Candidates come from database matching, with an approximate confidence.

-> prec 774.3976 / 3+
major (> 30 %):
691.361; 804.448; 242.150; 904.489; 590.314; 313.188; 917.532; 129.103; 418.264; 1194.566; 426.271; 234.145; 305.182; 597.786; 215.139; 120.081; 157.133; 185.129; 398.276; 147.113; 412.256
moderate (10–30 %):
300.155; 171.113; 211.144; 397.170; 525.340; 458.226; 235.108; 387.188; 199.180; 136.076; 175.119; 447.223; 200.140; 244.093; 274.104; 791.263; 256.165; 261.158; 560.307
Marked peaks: y1-H2O+ at 129.103; y1+ at 147.113; internal-AI-CO at 157.133; internal-IG at 171.113; internal-AI at 185.129; internal-IT at 215.139; y2+ at 234.145; internal-AIG at 242.150; b3+ at 256.165; internal-TGD at 274.104; internal-DIA at 300.155; y3+ at 305.182; b4+ at 313.188; internal-ITGD at 387.188; a5+ at 398.276; y4+ at 418.264; b5+ at 426.271; b6+ at 525.340; y6+ at 590.314; y7+ at 691.361; y8+ at 804.448; y9+ at 917.532
Peptide call: AAIGIVC[Carbamidomethyl]M[Oxidation]SPSETAIITGDIASK
Reliability: 98%
PTMs: carbamidomethylation on C7 and oxidation on M8
Chemical formula: C98H169N25O35S2
Mass error: +2.4 ppm
Explained intensity: 67%
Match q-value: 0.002
Precursor neutral mass: 2320.171 Da

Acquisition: Sample conditions: organism: Clostridium kluyveri-dominated enrichment culture; material: cell pellet; medium: mineral medium. The proteins underwent trypsin digestion. Instrument = Q Exactive; fragmentation = HCD.